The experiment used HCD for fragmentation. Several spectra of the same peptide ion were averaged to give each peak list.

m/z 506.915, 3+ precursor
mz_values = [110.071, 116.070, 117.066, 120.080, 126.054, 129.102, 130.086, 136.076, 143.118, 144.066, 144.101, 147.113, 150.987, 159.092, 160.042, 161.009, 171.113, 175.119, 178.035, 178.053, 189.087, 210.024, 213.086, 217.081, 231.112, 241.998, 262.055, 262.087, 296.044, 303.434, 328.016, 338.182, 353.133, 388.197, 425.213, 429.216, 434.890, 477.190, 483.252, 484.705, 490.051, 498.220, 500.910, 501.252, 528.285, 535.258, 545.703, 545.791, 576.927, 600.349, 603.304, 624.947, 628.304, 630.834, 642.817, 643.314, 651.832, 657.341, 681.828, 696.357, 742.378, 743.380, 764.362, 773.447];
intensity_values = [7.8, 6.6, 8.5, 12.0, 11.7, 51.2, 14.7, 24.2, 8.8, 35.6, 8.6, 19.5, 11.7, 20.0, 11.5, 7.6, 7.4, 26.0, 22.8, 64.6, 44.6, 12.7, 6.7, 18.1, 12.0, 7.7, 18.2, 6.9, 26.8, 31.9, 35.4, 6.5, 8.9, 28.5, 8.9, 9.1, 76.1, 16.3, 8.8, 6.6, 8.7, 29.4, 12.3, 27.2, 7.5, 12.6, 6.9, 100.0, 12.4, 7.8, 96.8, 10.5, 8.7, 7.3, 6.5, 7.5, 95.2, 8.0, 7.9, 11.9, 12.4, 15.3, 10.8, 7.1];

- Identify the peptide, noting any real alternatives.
  DTPDGRLPNTNYR (0.99)

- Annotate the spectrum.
  m/z 136.076: imm. Y
m/z 175.119: y1
m/z 189.087: a2
m/z 217.081: b2
m/z 338.182: y2
m/z 434.890: y11³⁺
m/z 500.910: p-H2O³⁺
m/z 535.258: y4-H2O
m/z 545.791: y9²⁺
m/z 603.304: y10²⁺
m/z 643.314: y11-NH3²⁺
m/z 651.832: y11²⁺
m/z 764.362: y6